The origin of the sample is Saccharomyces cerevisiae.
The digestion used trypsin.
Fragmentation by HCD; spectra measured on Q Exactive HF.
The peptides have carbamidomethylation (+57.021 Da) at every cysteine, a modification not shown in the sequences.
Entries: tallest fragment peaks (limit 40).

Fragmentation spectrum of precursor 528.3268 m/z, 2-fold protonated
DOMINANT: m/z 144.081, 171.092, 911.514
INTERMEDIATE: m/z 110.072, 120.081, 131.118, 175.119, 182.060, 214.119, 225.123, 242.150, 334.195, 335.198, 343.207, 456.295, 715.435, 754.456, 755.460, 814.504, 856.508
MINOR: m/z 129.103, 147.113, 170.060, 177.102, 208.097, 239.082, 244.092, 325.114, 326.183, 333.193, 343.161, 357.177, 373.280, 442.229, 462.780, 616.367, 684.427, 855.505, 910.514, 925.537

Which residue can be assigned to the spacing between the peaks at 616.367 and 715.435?
gap=99.068; residue=valine (V); residue mass=99.068

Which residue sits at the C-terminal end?
Lysine [K].

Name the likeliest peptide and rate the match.
LQVVNELLK (0.99)

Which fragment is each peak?
129.103 [y1-H2O] | 147.113 [y1] | 225.123 [b2-NH3] | 242.150 [b2] | 343.161 [internal VNE] | 357.177 [internal NEL] | 373.280 [y3] | 442.229 [internal VVNE] | 462.780 [y8-H2O^2] | 616.367 [y5] | 715.435 [y6] | 814.504 [y7] | 925.537 [y8-NH3]

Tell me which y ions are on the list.
y1, y3, y5, y6 and y7.

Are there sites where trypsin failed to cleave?
Zero missed sites.

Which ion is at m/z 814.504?
The peak at m/z 814.504 is assigned to y7, which represents the last 7 residues (VVNELLK), charge 1+.

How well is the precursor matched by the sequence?
Calculation gives m/z 528.3266, hence an error of +0.4 ppm.